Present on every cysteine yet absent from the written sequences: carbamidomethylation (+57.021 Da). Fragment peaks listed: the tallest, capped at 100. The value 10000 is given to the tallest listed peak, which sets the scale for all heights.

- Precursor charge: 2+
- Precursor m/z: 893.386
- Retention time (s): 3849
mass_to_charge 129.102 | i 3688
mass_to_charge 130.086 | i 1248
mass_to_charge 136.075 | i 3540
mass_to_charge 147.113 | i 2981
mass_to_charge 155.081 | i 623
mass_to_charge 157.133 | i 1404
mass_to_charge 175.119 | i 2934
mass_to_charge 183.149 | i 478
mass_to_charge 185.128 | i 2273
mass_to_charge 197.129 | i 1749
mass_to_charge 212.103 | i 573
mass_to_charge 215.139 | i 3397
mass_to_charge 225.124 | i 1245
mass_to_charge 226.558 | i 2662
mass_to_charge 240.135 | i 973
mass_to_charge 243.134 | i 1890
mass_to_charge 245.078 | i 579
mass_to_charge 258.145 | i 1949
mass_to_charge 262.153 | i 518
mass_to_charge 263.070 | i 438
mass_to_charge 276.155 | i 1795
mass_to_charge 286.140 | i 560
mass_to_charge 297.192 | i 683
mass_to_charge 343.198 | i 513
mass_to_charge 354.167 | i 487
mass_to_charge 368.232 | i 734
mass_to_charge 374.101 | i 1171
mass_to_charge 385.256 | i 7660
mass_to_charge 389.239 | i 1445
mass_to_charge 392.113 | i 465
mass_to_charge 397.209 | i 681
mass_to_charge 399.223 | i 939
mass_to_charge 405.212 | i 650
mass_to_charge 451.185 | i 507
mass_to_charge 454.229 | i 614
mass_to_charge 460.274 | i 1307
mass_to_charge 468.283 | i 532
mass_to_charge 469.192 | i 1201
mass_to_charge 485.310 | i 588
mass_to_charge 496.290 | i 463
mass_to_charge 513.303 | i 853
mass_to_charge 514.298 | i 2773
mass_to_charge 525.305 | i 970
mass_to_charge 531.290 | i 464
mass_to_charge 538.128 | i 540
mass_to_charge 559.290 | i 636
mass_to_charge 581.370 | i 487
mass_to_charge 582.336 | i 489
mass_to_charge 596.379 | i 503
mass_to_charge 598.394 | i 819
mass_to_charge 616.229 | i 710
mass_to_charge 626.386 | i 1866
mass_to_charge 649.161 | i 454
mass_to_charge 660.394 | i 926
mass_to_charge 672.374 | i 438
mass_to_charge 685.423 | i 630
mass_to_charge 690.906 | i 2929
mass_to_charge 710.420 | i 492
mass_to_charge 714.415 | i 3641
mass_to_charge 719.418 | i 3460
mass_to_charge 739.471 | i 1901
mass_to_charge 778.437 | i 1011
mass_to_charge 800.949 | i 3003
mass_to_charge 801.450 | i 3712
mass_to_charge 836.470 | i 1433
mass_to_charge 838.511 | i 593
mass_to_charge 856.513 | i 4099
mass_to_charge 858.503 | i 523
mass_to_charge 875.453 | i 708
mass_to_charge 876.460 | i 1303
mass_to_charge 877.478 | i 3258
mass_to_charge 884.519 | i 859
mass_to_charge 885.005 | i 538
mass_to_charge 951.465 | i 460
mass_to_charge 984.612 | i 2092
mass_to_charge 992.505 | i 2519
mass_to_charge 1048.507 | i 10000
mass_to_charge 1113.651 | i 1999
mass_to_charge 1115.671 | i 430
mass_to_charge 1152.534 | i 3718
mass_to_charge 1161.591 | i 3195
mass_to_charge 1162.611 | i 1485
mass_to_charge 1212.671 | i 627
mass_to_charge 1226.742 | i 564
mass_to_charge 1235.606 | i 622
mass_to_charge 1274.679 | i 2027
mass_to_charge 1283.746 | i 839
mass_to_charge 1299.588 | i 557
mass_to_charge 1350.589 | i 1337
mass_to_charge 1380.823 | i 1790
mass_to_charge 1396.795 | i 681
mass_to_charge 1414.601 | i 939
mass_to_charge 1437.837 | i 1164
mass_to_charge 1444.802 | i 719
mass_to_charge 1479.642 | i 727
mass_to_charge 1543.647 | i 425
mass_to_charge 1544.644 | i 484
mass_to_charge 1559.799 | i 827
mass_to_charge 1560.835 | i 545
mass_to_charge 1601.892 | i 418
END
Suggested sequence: ELEDM(ox)CDYSLEPIR, very strong
Modified residues: oxidation on M5; Elemental formula: C74H116N18O29S2; Monoisotopic mass: 1784.7597 Da; Explained intensity: 31%; Backbone bonds with an ion: 9 of 13; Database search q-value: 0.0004; Source protein: tRNA (guanine-N(1)-)-methyltransferase C-terminal domain-containing protein (Ferpe_0926, H9UBZ4); Residues whose order the peaks leave open: E1-L2, D4-M5, S9-L10, P12-I13
Ion assignments: 385.256 is y3, 1152.534 is y9, 714.415 is y6, 136.075 is imm(Y), 215.139 is a2, 877.478 is y7, 175.119 is y1, 514.298 is y4, 992.505 is y8, 243.134 is b2, 225.124 is b2-18, 469.192 is b4-18, 374.101 is EDM(ox)-18 internal, 1414.601 is y11, 368.232 is y3-17, 1479.642 is y12-64, 616.229 is b5-18, 538.128 is DM(ox)CD internal, 354.167 is b3-18, 1544.644 is y12 iso1, 392.113 is EDM(ox) internal, 496.290 is y4-18, 1543.647 is y12

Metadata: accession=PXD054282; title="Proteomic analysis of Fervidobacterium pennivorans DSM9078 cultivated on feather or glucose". The sample was obtained from Fervidobacterium pennivorans DSM 9078. Sample conditions: strain: DSM 9078; genome: CP003260. Protein cleavage by trypsin. The data come from Orbitrap Exploris 480.